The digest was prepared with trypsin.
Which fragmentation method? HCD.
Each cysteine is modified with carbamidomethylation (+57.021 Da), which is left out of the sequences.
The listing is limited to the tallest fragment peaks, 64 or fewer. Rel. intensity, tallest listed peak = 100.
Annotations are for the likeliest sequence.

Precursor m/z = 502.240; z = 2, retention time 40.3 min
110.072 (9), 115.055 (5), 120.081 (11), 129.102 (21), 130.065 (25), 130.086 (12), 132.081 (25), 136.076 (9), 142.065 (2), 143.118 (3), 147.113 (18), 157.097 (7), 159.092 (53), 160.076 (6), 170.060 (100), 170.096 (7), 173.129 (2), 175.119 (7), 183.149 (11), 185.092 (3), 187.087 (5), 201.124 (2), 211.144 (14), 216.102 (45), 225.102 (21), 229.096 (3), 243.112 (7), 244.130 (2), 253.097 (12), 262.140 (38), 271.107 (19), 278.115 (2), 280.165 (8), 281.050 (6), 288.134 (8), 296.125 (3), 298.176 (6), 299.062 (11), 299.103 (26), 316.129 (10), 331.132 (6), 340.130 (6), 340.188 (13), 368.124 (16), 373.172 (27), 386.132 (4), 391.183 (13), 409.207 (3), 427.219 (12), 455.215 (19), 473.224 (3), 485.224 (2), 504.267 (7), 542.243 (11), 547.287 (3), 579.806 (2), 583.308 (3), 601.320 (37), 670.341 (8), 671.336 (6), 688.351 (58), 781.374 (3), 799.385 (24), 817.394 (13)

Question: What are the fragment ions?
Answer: 147.113 (y1); 262.140 (y2); 391.183 (y3); 504.267 (y4); 601.320 (y5); 688.351 (y6); 817.394 (y7); 316.129 (b2); 129.102 (y1-H2O); 130.086 (y1-NH3); 244.130 (y2-H2O); 373.172 (y3-H2O); 583.308 (y5-H2O); 670.341 (y6-H2O); 799.385 (y7-H2O); 299.103 (b2-NH3); 386.132 (b3-NH3); 288.134 (a2); 157.097 (int SP-CO); 183.149 (int PL-CO); 185.092 (int SP); 211.144 (int PL); 280.165 (int SPL-H2O); 298.176 (int SPL); 340.188 (int PLE); 427.219 (int Q[+0.9840]SPL); 455.215 (int PLED); 159.092 (W immonium)

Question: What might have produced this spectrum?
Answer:
- WQ[+0.9840]SPLEDK, probability 99%

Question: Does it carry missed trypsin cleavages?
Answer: Count: 0.

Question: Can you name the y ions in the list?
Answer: y1, y2, y3, y4, y5, y6 and y7.

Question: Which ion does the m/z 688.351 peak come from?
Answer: The peak at m/z 688.351 belongs to y6, i.e. the last 6 residues (SPLEDK), charge 1+.